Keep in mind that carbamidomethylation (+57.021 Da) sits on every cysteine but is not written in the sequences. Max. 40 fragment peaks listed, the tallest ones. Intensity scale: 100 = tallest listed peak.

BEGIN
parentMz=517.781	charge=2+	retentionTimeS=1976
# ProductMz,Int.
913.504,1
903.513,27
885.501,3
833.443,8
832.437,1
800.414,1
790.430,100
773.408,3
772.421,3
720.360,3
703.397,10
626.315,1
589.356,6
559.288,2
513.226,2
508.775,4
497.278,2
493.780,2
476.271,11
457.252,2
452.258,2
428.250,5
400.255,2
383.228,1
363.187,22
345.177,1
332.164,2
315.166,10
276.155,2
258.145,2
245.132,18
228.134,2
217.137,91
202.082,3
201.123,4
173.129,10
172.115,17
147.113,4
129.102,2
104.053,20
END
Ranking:
1. MLSNLISEK (prob. 50%)
2. MLSNILSEK (prob. 50%)
The sequence fits with Ile and with Leu.
Ion assignments (first sequence):
* 104.053 = M immonium
* 129.102 = y1-H2O
* 147.113 = y1
* 173.129 = int LS-CO
* 201.123 = int LS
* 202.082 = int SN
* 217.137 = a2
* 228.134 = int NL
* 245.132 = b2
* 258.145 = y2-H2O
* 276.155 = y2
* 315.166 = int LSN
* 332.164 = b3
* 345.177 = y3-H2O
* 363.187 = y3
* 428.250 = int LSNL
* 452.258 = y8++
* 476.271 = y4
* 508.775 = precursor-H2O++
* 559.288 = b5
* 589.356 = y5
* 703.397 = y6
* 772.421 = y7-H2O
* 773.408 = y7-NH3
* 790.430 = y7
* 885.501 = y8-H2O
* 903.513 = y8

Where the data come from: Sample conditions: run type: standard; material: synthetic tryptic peptide pool. Instrument and fragmentation method: Orbitrap Fusion ETD, HCD. The peptides are synthetic standards.